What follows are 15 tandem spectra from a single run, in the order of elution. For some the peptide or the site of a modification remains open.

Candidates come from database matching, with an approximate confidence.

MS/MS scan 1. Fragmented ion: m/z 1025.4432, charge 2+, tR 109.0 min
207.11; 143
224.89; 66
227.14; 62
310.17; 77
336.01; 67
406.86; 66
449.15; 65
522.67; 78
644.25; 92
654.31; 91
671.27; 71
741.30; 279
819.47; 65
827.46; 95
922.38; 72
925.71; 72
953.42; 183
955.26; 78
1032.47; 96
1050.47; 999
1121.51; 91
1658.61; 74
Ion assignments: y2 +YK = 310.17; y6 = 654.31; y9 +PSD = 953.42; y10 +P = 1050.47; y11 +A = 1121.51; y10-H2O = 1032.47; a2 = 207.11
Ranked matches:
* SFSTGGGMGFAPPSDATGDYK (fairly confident)
PTMs: none | Calculated monoisotopic mass: 2048.8786 Da | Bond coverage: 5 of 20 | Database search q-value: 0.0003 | Stretches of unproven order: S1-F10, P13-D15, A16-D19, Y20-K21

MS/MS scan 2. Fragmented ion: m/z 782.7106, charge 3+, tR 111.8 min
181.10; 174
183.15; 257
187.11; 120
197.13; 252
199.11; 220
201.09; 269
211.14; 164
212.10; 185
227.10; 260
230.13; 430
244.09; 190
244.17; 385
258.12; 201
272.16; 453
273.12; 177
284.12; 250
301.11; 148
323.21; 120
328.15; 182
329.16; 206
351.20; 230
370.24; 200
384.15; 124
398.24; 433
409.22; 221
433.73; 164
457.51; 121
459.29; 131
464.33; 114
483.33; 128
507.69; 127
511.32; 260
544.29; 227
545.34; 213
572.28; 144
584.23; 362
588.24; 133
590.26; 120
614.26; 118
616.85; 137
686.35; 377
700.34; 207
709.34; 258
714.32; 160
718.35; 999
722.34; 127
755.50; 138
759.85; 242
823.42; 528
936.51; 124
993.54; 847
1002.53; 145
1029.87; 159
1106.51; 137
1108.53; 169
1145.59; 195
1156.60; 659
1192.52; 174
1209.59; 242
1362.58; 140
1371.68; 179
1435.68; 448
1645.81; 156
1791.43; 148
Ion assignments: y2 +PK = 244.17; y4 +SK = 459.29; y9 = 1108.53; y10 +T = 1209.59; y12 +PE = 1435.68; y12²⁺ = 718.35; y14 +PL = 1645.81; y14²⁺ = 823.42; b2 +EA = 201.09; y6-H2O²⁺ = 351.20; y10-CH4SO = 1145.59; y12-CH4SO = 1371.68; y12-CH4SO²⁺ = 686.35; y12-H2O²⁺ = 709.34; b3-H2O = 284.12; b6-H2O = 584.23; int. TGN = 273.12; int. GNE = 301.11; int. PET = 328.15; int. PETME = 588.24
Ranked matches:
* EATGNEVPLPETMEEIM(ox)SKPK (tentative)
* EATGNEVPLPETM(ox)EEIMSKPK (doubtful)

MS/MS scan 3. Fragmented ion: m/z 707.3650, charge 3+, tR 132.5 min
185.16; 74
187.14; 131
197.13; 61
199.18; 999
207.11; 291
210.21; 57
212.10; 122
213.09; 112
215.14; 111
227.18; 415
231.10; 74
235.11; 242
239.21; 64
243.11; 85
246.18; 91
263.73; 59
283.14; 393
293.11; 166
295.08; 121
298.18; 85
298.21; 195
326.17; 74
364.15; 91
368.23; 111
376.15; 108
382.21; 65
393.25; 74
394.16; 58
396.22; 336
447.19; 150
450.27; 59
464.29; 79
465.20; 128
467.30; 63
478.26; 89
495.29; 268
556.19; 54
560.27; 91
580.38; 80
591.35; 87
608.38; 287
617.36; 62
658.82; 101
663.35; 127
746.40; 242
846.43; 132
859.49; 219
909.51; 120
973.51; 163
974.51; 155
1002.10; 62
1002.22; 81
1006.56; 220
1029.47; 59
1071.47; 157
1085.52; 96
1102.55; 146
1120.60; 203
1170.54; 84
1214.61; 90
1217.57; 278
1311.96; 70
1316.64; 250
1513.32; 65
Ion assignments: y2 +VK = 246.18; y3 +F = 393.25; y3²⁺ = 197.13; y4 +A = 464.29; y7 +NHM = 846.43; y9 +QQ = 1102.55; y10 +D = 1217.57; y11 +V = 1316.64; y11²⁺ = 658.82; b2 +LI = 227.18; b3 +A = 298.21; y9-NH3 = 1085.52; a2 = 199.18; int. AYE = 364.15; int. YET-H2O = 376.15; int. YET = 394.16; int. AYET = 465.20
Ranked matches:
* LIAYETIVDQQNHMAFVK (confident)
PTMs: none | Calculated monoisotopic mass: 2119.0772 Da | Bond coverage: 9 of 17 | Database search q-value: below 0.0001 | Stretches of unproven order: Y4-I7, N12-M14, V17-K18

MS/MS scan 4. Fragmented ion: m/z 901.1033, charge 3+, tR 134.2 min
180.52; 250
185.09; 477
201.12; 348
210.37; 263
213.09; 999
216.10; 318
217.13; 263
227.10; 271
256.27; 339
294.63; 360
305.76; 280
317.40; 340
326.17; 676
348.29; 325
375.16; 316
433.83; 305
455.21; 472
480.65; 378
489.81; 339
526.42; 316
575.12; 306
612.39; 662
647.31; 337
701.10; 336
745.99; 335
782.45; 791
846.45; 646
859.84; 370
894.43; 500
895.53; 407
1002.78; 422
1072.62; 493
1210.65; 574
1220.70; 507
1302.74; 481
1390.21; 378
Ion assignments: y5 = 612.39; y7 +SM(ox) = 846.45; y9 +LI = 1072.62; y7-CH4SO = 782.45
Ranked matches:
* GNPDLEYALDQHM(ox)ELISM(ox)PQLVR (tentative)

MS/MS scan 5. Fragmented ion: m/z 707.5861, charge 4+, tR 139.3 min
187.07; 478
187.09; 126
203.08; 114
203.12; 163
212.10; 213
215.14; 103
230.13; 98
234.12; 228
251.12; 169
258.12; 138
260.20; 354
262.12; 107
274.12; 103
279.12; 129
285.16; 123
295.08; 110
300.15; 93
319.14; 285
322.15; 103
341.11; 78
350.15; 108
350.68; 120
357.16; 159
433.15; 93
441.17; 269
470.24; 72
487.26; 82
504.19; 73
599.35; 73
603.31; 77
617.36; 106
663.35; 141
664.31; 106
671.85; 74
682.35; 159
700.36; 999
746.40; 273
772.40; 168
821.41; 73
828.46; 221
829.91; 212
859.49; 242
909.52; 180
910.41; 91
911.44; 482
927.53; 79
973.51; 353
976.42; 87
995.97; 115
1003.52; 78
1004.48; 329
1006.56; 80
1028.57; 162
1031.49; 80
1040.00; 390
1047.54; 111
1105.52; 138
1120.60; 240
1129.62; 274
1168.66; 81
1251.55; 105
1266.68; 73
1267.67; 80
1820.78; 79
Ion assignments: y2 +IK = 260.20; y6 = 603.31; y7 +P = 700.36; y7²⁺ = 350.68; y8 +K = 828.46; y9 +V = 927.53; y10 +T = 1028.57; y11 +T = 1129.62; y12 +H = 1266.68; y14²⁺ +YN = 772.40; y15²⁺ +D = 829.91; y16²⁺ +Y = 911.44; y17²⁺ +W = 1004.48; y18²⁺ +A = 1040.00; y19²⁺ +M = 1105.52; b2 +GE = 187.07; b3 +I = 300.15; y7-H2O = 682.35; y9-H2O = 909.52; y17-NH3²⁺ = 995.97; y18-NH3²⁺ = 1031.49; int. MA = 203.08; int. PGG = 212.10; int. AW-CO = 230.13; int. NF-CO = 234.12; int. FM-CO = 251.12; int. AW = 258.12; int. NF = 262.12; int. FM = 279.12; int. IGN = 285.16; int. GNF = 319.14; int. FMA = 350.15; int. PGGND = 441.17
Ranked matches:
* GEIGNFMAWYDYNHTTVKPGGNDIK (confident)
PTMs: none | Calculated monoisotopic mass: 2826.3072 Da | Bond coverage: 16 of 24 | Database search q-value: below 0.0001 | Stretches of unproven order: G1-E2, G4-F6, Y12-N13, G20-D23, I24-K25

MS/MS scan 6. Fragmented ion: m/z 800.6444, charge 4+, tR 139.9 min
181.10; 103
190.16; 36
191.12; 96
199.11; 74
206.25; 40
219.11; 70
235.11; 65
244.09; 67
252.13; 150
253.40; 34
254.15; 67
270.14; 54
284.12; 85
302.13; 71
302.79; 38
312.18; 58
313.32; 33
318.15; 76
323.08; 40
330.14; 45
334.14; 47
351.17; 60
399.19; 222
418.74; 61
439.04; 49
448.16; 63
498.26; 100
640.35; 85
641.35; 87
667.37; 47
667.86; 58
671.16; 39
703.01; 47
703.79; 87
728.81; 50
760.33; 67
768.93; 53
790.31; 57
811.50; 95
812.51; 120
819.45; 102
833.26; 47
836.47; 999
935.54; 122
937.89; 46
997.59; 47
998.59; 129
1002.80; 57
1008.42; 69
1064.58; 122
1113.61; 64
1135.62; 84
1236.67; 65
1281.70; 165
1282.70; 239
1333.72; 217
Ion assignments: y2 +HR = 312.18; y5 +TNL = 640.35; y7 +PV = 836.47; y7²⁺ = 418.74; y8 +V = 935.54; y9 +E = 1064.58; y10 +A = 1135.62; y11 +T = 1236.67; y12 +P = 1333.72; b2 +FA = 219.11; b3 +D = 334.14; b8 = 1008.42; b12²⁺ = 703.79; b13²⁺ +L = 760.33; y7-NH3 = 819.45; a2 = 191.12; int. PT-H2O = 181.10; int. PT = 199.11; int. YA = 235.11; int. DQ = 244.09; int. PTA-H2O = 252.13; int. PTA = 270.14; int. TAE-H2O = 284.12; int. TAE = 302.13; int. PTAE = 399.19; int. YHM(ox) = 448.16; int. PTAEV = 498.26
Ranked matches:
* FADQVYHM(ox)PEDGLYAIPTAEVPVTNLHR (fairly confident)
PTMs: oxidation on M8 | Calculated monoisotopic mass: 3198.5444 Da | Bond coverage: 13 of 27 | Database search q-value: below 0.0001 | Stretches of unproven order: F1-A2, Q4-M8, P9-G12, Y14-I16, P22-V23, T24-L26, H27-R28

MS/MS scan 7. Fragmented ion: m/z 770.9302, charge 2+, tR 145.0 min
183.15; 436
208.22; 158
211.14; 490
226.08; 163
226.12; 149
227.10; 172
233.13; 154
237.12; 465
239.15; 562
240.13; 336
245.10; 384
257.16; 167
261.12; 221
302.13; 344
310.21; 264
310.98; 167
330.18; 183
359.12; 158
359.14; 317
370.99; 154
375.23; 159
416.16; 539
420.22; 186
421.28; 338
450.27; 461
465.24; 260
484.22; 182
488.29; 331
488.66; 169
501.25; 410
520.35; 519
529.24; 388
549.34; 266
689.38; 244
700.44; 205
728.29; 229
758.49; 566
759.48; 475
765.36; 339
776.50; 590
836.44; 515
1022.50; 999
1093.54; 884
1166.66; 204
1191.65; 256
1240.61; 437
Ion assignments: y2 +FA = 237.12; y7 = 765.36; b2 +QK = 257.16; b7 = 776.50; b11 = 1191.65; b2-H2O = 239.15; b2-NH3 = 240.13; b4-NH3 = 450.27; b7-H2O = 758.49; b7-NH3 = 759.48; int. PIV = 310.21; int. PM(ox)N = 359.14; int. PM(ox)NG = 416.16; int. PLPI = 421.28; int. PLPIV = 520.35; int. PM(ox)NGI = 529.24
Ranked matches:
* QKPLPIVPM(ox)NGIFA (fairly confident)
PTMs: oxidation on M9 | Calculated monoisotopic mass: 1539.8483 Da | Bond coverage: 4 of 13 | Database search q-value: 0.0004 | Stretches of unproven order: Q1-K2, P3-V7, P8-G11, F13-A14
Looks chimeric with: TAEFAGEFGWALSR, 2+, precursor 771.37. Ions: b3 = 302.13; y6 = 689.38; y7 = 836.44; y9 = 1022.50; y10 = 1093.54; y11 = 1240.61

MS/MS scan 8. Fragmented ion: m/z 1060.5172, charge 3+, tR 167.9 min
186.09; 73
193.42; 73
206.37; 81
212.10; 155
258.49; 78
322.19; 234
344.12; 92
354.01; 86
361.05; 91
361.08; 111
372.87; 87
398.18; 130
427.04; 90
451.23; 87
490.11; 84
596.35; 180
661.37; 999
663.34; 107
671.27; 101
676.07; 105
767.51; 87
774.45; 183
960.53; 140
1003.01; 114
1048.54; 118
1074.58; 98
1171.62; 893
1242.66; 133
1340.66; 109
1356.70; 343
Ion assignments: y2 +FR = 322.19; y3 +E = 451.23; y5 +PI = 661.37; y6 +L = 774.45; y7 +W = 960.53; y8 +N = 1074.58; y9 +P = 1171.62; y10 +A = 1242.66; y11 +N = 1356.70; b6 = 663.34; b10 = 1048.54; int. GQ = 186.09; int. PN = 212.10; int. NND = 344.12; int. PNW = 398.18
Ranked matches:
* LPSEVHGQTVWNNDM(ox)VNAPNWLPIEFR (fairly confident)
PTMs: oxidation on M15 | Calculated monoisotopic mass: 3178.5295 Da | Bond coverage: 11 of 26 | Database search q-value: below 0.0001 | Stretches of unproven order: L1-H6, G7-V10, W11-V16, P23-I24, F26-R27

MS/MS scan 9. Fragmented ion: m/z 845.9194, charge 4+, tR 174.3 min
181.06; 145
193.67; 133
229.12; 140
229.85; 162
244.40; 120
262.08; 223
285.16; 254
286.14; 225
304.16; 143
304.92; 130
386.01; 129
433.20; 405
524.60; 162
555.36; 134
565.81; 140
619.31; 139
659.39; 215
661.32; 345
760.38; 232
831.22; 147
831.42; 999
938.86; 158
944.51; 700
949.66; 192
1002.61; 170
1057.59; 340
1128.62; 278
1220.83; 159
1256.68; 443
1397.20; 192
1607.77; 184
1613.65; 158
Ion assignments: y2 +ER = 304.16; y3 +E = 433.20; y5 +LD = 661.32; y6 +V = 760.38; y7 +A = 831.42; y8 +I = 944.51; y9 +L = 1057.59; y10 +A = 1128.62; y11 +Q = 1256.68; y24²⁺ = 1397.20; b3 +VAN = 285.16; int. VE = 229.12; int. NM(ox) = 262.08; int. GVE = 286.14
Ranked matches:
* VANM(ox)GVEIDGLIKDEEEHEQALIAVLDEER (fairly confident)
PTMs: oxidation on M4 | Calculated monoisotopic mass: 3379.6453 Da | Bond coverage: 11 of 29 | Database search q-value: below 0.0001 | Stretches of unproven order: V1-N3, M4-V6, E7-E19, L26-D27, E29-R30

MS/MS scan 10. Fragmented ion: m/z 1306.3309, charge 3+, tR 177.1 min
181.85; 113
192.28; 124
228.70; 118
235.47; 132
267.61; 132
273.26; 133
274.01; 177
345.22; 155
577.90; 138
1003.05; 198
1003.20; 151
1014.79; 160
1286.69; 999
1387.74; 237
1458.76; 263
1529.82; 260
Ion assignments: y3 +GLR = 345.22; y13 = 1286.69; y14 +T = 1387.74; y15 +A = 1458.76; y16 +A = 1529.82
Ranked matches:
* IVAITDNNGNLQFDPETEVFAVAATPTVQTGMAGVGLR (tentative)

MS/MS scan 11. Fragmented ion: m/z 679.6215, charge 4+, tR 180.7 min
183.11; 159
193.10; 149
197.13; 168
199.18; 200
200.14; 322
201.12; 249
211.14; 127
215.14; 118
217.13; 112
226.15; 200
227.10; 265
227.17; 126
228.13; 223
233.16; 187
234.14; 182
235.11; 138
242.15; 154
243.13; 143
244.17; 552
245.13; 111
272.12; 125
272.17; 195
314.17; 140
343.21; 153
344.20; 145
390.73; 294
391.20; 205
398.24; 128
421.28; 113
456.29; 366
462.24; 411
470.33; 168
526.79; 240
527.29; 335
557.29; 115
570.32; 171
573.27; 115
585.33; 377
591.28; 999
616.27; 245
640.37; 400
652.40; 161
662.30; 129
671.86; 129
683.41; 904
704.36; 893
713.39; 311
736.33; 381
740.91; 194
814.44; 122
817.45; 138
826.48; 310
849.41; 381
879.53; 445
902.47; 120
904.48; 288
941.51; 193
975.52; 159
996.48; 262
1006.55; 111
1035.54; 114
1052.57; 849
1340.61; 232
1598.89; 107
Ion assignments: y2 +PK = 244.17; y3 +M(ox) = 391.20; y4 +A = 462.24; y5 +E = 591.28; y6 +I = 704.36; y7 +L = 817.45; y8 +S = 904.48; y9 +A = 975.52; b2 +NI = 228.13; b5 +KVD = 570.32; b6 +L = 683.41; b7²⁺ +P = 390.73; b8 +V = 879.53; b14²⁺ = 740.91; b15²⁺ +F = 814.44; b19²⁺ = 1006.55; y2-H2O = 226.15; y4-CH4SO = 398.24; y5-CH4SO = 527.29; y5-H2O = 573.27; y6-CH4SO = 640.37; a2 = 200.14; int. SL-H2O = 183.11; int. PV = 197.13; int. LI-CO = 199.18; int. SL = 201.12; int. LP = 211.14; int. IE-CO = 215.14; int. LI = 227.17; int. IE = 243.13; int. VGD = 272.12; int. IEA = 314.17
Ranked matches:
* NIKVDLPVVGDSKDFLASLIEAM(ox)PK (confident)
PTMs: oxidation on M23 | Calculated monoisotopic mass: 2714.4565 Da | Bond coverage: 15 of 24 | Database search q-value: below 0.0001 | Stretches of unproven order: N1-I2, K3-D5, V9-D14, P24-K25

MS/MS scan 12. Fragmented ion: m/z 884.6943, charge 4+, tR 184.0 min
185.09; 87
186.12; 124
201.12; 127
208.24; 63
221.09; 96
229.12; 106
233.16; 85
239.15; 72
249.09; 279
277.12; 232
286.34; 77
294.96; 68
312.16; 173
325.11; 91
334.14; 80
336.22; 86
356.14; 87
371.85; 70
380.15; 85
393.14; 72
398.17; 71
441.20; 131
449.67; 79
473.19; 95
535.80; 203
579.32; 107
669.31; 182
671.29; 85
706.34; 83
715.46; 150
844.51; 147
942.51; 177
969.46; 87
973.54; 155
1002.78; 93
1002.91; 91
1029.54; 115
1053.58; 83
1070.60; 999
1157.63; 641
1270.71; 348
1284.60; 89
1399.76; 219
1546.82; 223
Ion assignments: y5 = 715.46; y6 +E = 844.51; y7 +E = 973.54; y8 +P = 1070.60; y8²⁺ = 535.80; y9 +S = 1157.63; y9²⁺ = 579.32; y10 +L = 1270.71; y11 +E = 1399.76; y12 +F = 1546.82; b2 +M(ox)T = 249.09; b4 +GS = 393.14; b7 +SLL = 706.34; y8-NH3 = 1053.58; b2-CH4SO = 185.09; a2 = 221.09; int. GK = 186.12; int. SL = 201.12; int. LD = 229.12; int. FE = 277.12; int. PVD = 312.16; int. PEE = 356.14; int. PVDE = 441.20; int. DELD = 473.19; int. PVDELD = 669.31
Ranked matches:
* M(ox)TGSSLLDDGKPVDELDSLFELSPEEWLLRK (fairly confident)
PTMs: oxidation on M1 | Calculated monoisotopic mass: 3534.7440 Da | Bond coverage: 11 of 30 | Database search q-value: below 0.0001 | Stretches of unproven order: M1-T2, G3-S4, S5-L7, D8-L19, W27-K31

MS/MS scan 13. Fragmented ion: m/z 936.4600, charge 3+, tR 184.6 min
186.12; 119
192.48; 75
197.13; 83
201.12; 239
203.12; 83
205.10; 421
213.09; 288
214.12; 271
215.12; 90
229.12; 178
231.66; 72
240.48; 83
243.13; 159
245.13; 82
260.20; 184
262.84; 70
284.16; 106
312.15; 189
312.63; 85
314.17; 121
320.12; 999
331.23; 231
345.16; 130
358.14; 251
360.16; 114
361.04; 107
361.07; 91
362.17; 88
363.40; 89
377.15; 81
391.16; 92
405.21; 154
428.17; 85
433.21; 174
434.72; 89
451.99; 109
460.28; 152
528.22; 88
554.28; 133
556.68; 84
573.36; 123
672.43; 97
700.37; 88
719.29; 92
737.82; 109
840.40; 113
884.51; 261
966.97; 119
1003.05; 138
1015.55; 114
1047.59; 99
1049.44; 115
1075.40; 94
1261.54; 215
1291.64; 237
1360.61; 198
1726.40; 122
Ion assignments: y2 +LK = 260.20; y3 +A = 331.23; y4 +E = 460.28; y5 +L = 573.36; y6 +V = 672.43; y8 +PD = 884.51; y11 +DEY = 1291.64; b2 +GF = 205.10; b3 +D = 320.12; b4 +L = 433.21; a4 = 405.21; int. PDV = 312.15; int. LEA = 314.17; int. MVN = 345.16; int. DLM = 360.16; int. FGAD = 391.16; int. PDVLE = 554.28
Ranked matches:
* GFDLMVNVFGADHIDEYPDVLEALK (fairly confident)
PTMs: none | Calculated monoisotopic mass: 2806.3524 Da | Bond coverage: 10 of 24 | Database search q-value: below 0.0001 | Stretches of unproven order: G1-F2, M5-I14, D15-Y17, P18-D19, L24-K25

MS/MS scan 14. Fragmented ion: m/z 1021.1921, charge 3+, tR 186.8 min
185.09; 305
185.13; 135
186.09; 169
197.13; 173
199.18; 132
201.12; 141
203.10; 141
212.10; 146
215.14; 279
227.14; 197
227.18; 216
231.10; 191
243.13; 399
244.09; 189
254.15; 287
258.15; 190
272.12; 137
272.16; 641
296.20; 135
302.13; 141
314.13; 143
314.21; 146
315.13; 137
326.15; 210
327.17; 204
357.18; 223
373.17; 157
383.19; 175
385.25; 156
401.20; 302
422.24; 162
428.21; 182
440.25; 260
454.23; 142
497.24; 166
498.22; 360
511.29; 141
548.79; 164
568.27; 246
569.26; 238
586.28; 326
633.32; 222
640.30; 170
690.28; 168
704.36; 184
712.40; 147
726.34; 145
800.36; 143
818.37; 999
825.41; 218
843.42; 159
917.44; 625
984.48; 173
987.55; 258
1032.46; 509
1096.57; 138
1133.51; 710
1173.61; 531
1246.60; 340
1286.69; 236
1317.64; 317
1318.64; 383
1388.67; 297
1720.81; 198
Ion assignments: y5 = 633.32; y6 +A = 704.36; y9 +GLL = 987.55; y11 +GE = 1173.61; y12 +I = 1286.69; b6 = 712.40
Ranked matches:
* RDDVLLM(ox)QDAGFDAVLIGEGLLASEELR (tentative)

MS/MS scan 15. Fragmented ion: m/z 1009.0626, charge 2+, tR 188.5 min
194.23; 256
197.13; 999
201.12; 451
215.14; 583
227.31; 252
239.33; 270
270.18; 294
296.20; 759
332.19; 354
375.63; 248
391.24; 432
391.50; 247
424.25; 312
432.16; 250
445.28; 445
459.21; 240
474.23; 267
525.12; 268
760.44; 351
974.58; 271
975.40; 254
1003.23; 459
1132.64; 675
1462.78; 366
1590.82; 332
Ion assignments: y3 +ANK = 332.19; y4 +L = 445.28; y7 +AML = 760.44; y9 +TL = 974.58; y11 +GT = 1132.64; y14 +GSW = 1462.78; y16 +GA = 1590.82; b2 +IT = 215.14; b2-H2O = 197.13; b3-H2O = 296.20; int. TV = 201.12; int. VLG = 270.18
Ranked matches:
* ITVLGAGSWGTTLAMLLANK (fairly confident)
PTMs: none | Calculated monoisotopic mass: 2016.1078 Da | Bond coverage: 8 of 19 | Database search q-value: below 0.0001 | Stretches of unproven order: I1-T2, V3-L4, G5-A6, G7-W9, G10-T11, T12-L13, A14-L16, A18-K20

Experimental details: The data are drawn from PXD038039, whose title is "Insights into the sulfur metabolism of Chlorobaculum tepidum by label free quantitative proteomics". The sample comes from Chlorobaculum tepidum TLS. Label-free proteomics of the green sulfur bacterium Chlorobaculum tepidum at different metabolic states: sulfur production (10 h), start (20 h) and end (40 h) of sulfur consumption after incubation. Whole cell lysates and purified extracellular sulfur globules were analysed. Peptides were produced with trypsin as the protease. Which fragmentation method? HCD.